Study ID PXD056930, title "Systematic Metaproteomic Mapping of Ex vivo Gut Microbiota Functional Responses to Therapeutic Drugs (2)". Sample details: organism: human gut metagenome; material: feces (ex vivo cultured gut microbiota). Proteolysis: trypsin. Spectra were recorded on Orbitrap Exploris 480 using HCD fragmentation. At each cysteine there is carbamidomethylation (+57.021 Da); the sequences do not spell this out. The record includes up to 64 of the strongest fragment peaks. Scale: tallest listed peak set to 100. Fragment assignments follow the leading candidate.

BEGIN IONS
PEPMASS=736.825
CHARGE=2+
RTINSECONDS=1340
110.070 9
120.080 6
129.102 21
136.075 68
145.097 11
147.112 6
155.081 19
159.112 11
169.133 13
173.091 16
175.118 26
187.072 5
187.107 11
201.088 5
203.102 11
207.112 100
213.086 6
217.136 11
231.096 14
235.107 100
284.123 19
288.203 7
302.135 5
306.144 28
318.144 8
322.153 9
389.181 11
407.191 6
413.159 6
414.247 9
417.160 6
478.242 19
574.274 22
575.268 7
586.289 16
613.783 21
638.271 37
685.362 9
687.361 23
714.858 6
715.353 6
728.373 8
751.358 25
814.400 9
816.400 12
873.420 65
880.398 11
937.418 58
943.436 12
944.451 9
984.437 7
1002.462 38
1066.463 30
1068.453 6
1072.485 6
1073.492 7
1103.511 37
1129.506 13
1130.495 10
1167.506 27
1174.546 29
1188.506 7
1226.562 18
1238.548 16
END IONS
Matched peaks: 136.075 Imm-Y; 145.097 internal AT-CO; 155.081 internal AT-H2O; 173.091 internal AT; 175.118 y1; 187.072 internal EG; 203.102 internal TE-CO; 207.112 a2; 213.086 internal TE-H2O; 231.096 internal TE; 235.107 b2; 284.123 internal ATE-H2O; 302.135 internal ATE; 306.144 b3; 322.153 y2; 389.181 b4-H2O; 407.191 b4; 414.247 y4-CH4SO; 417.160 internal TEGE; 478.242 y4; 574.274 y5-CH4SO; 638.271 y5; 687.361 y6-CH4SO; 751.358 y6; 816.400 y7-CH4SO; 873.420 y8-CH4SO; 880.398 y7; 937.418 y8; 1002.462 y9-CH4SO; 1066.463 y9; 1103.511 y10-CH4SO; 1167.506 y10; 1174.546 y11-CH4SO; 1238.548 y11
Rank 1: AYATEGEICGVM[Oxidation]R 99%
PTMs: oxidation on M12; Monoisotopic mass: 1471.6436 Da; Neutral mass: 1471.635 Da; Residues the ladder does not order: A1-Y2, G10-V11